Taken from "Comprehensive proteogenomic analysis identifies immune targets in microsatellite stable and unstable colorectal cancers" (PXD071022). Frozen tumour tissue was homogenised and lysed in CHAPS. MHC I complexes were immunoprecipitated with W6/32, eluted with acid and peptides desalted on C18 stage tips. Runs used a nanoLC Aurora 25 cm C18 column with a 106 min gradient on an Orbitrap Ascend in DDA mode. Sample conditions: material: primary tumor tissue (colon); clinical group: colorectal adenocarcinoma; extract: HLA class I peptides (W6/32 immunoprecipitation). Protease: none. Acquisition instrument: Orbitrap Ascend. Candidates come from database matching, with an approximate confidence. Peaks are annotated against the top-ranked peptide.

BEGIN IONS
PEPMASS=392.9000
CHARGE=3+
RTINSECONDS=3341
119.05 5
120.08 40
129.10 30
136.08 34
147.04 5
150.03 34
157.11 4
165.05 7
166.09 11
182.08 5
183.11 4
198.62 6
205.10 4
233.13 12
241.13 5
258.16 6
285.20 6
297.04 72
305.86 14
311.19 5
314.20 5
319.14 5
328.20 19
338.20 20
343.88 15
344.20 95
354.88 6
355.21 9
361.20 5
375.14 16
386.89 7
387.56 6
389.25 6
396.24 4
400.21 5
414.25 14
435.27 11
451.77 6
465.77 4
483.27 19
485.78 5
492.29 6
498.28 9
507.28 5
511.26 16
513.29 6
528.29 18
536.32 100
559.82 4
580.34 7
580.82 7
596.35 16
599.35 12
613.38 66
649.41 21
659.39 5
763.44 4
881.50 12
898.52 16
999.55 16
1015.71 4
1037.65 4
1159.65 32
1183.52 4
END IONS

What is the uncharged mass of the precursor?
In daltons, 1175.678, from (m/z − 1.00728) × 3.

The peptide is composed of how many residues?
9 amino acid residues.

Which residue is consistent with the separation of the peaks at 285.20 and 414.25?
The spacing comes out at 129.05. That corresponds to glutamate (E), residue mass 129.04.

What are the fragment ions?
ion	m/z
y1 +F	166.09
y3 +RL	435.27
y4 +T	536.32
y5 +L	649.41
y6 +N	763.44
b2 +RK	285.20
b3 +E	414.25
b4 +N	528.29
b7 +LTR	898.52
b3-H2O	396.24
b3-H2O++	198.62
b4-NH3	511.26
b7-NH3	881.50
p-H2O+++	386.89
Imm-F	120.08

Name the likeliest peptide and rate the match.
RKENLTRLF - near certain

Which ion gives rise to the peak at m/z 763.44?
At m/z 763.44: y6, corresponding to the last 6 residues (NLTRLF), charge 1+.

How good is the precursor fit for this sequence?
From the calculated m/z, 392.8998, an error of +0.6 ppm follows.